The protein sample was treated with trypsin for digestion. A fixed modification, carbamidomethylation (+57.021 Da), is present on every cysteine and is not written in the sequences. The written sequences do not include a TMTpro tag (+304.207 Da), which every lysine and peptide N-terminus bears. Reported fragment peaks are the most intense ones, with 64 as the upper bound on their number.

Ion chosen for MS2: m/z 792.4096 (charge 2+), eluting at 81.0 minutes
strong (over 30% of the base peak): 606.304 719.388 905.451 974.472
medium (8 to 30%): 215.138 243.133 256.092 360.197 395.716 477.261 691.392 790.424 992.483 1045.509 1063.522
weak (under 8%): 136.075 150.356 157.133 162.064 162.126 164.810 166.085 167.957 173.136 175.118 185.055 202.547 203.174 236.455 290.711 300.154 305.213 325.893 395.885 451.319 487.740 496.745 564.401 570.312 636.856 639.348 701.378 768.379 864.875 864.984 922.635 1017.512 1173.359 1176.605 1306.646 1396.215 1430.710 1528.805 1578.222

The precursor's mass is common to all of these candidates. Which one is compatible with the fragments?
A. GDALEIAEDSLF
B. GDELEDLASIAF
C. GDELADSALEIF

Option C: GDELADSALEIF.

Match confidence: 99%
Assignments: y1 = 166.085, int. EL-CO = 215.138, int. EL = 243.133, int. LAD = 300.154, intact tag = 305.213, b2 = 477.261, b3 = 606.304, a4 = 691.392, b4-H2O = 701.378, b4 = 719.388, b5 = 790.424, b6 = 905.451, b7-H2O = 974.472, b7 = 992.483, b8-H2O = 1045.509, b8 = 1063.522, b9 = 1176.605